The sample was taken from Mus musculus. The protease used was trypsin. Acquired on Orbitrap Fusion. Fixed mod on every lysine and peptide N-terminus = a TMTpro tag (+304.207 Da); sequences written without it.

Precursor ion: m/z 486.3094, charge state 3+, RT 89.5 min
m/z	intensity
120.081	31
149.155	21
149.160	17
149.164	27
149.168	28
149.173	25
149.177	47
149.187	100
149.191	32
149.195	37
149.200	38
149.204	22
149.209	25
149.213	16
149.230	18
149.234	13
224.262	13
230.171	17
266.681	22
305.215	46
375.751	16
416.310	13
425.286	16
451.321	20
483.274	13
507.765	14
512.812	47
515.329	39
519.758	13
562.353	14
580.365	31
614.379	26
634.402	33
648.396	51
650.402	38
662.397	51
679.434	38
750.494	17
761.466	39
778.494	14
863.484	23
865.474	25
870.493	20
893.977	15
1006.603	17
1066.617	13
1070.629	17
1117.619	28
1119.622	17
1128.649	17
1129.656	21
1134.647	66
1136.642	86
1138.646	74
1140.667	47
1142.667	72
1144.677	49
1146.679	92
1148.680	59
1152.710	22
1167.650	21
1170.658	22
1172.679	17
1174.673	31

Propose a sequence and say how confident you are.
{"ARFVVEK": "very likely, 95%"}

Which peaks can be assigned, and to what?
mz,ion
451.321,y1
580.365,y2
266.681,b2^2
778.494,b4
1006.603,b6
562.353,y2-18
515.329,b2-17
662.397,b3-17
761.466,b4-17
750.494,a4
120.081,immonium F
305.215,cleaved tag

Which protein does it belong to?
Prohibitin 1 (Phb1, P67778), residues 196 to 202 (shared; other genes: 1).

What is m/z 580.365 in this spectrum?
The signal at m/z 580.365 is annotated y2: the last 2 residues (EK), charge 1+.